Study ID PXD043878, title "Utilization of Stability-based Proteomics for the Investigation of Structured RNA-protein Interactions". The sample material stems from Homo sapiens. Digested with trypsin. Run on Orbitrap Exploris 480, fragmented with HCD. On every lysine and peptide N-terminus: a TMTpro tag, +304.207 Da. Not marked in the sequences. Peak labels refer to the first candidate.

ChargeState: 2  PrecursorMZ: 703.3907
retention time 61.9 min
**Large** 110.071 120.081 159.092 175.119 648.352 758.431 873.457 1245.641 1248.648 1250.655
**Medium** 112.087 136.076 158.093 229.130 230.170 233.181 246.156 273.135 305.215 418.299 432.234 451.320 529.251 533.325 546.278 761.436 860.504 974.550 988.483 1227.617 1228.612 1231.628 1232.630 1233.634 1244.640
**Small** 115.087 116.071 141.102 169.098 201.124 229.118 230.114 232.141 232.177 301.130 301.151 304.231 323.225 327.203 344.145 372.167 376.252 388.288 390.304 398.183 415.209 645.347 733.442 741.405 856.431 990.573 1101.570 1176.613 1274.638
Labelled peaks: [(175.12, "y1"), (246.16, "y2"), (432.23, "y3"), (546.28, "y4"), (645.35, "y5"), (758.43, "y6"), (873.46, "y7"), (988.48, "y8"), (418.30, "b1"), (533.33, "b2"), (648.35, "b3"), (761.44, "b4"), (860.50, "b5"), (974.55, "b6"), (158.09, "y1-17"), (229.13, "y2-17"), (415.21, "y3-17"), (529.25, "y4-17"), (741.41, "y6-17"), (856.43, "y7-17"), (390.30, "a1"), (733.44, "a4"), (201.12, "DL-28 internal"), (229.12, "DL internal"), (273.14, "NW-28 internal"), (301.13, "NW internal"), (327.20, "LVN internal"), (344.15, "DDL internal"), (372.17, "NWA internal"), (112.09, "Imm-R-17"), (159.09, "Imm-W"), (305.22, "intact tag")]
Top candidate: LDDLVNWAR (confident)
Modified residues: only the fixed ones; Calculated mass: 1404.7686 Da; Matched intensity: 58%; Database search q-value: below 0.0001; Source protein: NADH dehydrogenase [ubiquinone] iron-sulfur protein 7, mitochondrial (NDUFS7, O75251); Observed mass: 1404.767 Da; Residues the ladder does not order: none